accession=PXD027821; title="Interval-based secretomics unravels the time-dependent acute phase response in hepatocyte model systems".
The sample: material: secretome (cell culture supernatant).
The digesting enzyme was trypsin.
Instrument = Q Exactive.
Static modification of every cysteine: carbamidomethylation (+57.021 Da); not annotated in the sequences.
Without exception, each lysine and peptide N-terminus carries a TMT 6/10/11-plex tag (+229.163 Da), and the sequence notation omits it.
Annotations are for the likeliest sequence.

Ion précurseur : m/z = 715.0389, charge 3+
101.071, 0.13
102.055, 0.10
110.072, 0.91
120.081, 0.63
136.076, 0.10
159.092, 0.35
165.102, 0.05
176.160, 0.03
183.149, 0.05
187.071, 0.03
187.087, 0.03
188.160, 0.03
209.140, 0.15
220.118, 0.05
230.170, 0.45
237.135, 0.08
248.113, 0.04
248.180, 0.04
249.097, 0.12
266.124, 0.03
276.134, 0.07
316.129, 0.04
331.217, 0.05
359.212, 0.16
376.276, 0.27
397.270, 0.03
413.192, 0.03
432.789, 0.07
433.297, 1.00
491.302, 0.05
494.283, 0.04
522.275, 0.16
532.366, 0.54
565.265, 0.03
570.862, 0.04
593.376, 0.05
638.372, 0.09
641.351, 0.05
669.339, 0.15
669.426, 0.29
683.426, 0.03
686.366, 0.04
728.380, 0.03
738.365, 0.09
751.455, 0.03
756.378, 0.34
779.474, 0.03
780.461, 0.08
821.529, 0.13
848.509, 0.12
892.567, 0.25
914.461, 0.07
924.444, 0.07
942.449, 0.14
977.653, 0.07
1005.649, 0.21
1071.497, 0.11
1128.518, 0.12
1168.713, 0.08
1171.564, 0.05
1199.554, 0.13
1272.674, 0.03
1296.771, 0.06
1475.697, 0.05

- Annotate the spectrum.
  101.071,Imm-Q
102.055,Imm-E
110.072,Imm-H
120.081,Imm-F
136.076,Imm-Y
159.092,Imm-W
187.071,int. EG
209.140,int. HV-CO
230.170,whole tag
237.135,int. HV
266.124,int. QH
276.134,int. FQ
316.129,int. WE
331.217,a1
359.212,b1
376.276,y1
413.192,int. FQH
433.297,y2
494.283,a2
522.275,b2
532.366,y3
641.351,a3
669.339,b3
669.426,y4
728.380,a4
738.365,b4-H2O
756.378,b4
780.461,y5-NH3
914.461,a5
924.444,b5-H2O
942.449,b5
1071.497,b6
1128.518,b7
1171.564,a8
1199.554,b8

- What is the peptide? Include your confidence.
  EYFSWEGAFQHVGK (near certain)